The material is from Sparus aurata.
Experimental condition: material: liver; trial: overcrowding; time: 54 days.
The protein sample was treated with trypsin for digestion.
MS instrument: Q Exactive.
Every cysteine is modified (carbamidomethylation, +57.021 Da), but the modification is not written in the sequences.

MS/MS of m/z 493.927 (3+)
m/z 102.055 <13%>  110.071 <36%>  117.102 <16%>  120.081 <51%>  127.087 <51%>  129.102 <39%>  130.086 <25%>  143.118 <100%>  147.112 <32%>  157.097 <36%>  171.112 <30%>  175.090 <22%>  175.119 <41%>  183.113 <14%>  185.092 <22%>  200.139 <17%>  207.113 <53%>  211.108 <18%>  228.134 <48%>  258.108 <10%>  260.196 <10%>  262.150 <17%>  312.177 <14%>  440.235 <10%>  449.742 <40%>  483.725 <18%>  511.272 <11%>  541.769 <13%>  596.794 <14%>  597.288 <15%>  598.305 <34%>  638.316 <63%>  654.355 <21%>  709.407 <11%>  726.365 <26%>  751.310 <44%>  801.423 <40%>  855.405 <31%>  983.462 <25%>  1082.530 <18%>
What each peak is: 143.118: a2, 175.119: y1, 110.071: imm(H), 598.305: y5, 855.405: y7, 171.112: b2, 726.365: y6, 983.462: y8, 1082.530: y9, 483.725: y8-NH3 2+, 597.288: y10-NH3 2+, 312.177: y2, 596.794: y10-H2O 2+, 541.769: y9 2+, 102.055: imm(E), 511.272: y4, 440.235: y3
Top hit: GIVQVQEQSAQHR
Match confidence: confident, 99%
Monoisotopic mass: 1478.7590 Da
Matched intensity: 39%
Cleavages seen: 10 of 12
Source protein: TBC1 domain family member 23 (TBC1D23, A0A671W6L2)
Organism: Sparus aurata
Order taken from the database: G1-I2, V3-Q4